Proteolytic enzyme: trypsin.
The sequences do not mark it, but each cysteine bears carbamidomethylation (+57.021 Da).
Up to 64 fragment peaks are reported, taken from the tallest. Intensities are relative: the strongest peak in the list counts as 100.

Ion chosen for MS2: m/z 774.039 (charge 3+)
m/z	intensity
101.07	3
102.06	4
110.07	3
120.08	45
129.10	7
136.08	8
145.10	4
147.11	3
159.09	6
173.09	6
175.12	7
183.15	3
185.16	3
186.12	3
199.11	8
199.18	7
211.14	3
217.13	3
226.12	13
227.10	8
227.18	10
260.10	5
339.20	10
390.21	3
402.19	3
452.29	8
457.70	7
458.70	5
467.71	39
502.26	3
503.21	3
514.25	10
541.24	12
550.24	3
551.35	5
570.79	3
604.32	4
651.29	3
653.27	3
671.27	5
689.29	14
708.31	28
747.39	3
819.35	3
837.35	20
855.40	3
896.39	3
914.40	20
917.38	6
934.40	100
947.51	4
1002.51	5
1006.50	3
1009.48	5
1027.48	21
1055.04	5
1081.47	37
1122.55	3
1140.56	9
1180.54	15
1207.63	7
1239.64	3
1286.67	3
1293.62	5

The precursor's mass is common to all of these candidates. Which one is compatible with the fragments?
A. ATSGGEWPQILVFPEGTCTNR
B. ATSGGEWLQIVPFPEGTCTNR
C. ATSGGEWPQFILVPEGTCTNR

The answer is A, ATSGGEWPQILVFPEGTCTNR. In terms of matched b and y ions, the counts are 18 for A, 14 for B and 12 for C.

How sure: 99%
Peak assignments: 101.07 is immonium Q; 102.06 is immonium E; 120.08 is immonium F; 145.10 is a2; 159.09 is immonium W; 173.09 is b2; 175.12 is y1; 199.11 is internal PE-CO; 199.18 is internal IL-CO; 226.12 is internal PQ; 227.10 is internal PE; 227.18 is internal IL; 339.20 is internal PQI; 390.21 is y3; 452.29 is internal PQIL; 458.70 is y8-H2O²⁺; 467.71 is y8²⁺; 541.24 is y9²⁺; 550.24 is y4; 551.35 is internal PQILV; 651.29 is y5; 671.27 is b7-H2O; 689.29 is b7; 708.31 is y6; 819.35 is y7-H2O; 837.35 is y7; 896.39 is b9-H2O; 914.40 is b9; 917.38 is y8-NH3; 934.40 is y8; 1009.48 is b10-H2O; 1027.48 is b10; 1081.47 is y9; 1122.55 is b11-H2O; 1140.56 is b11; 1180.54 is y10; 1239.64 is b12; 1293.62 is y11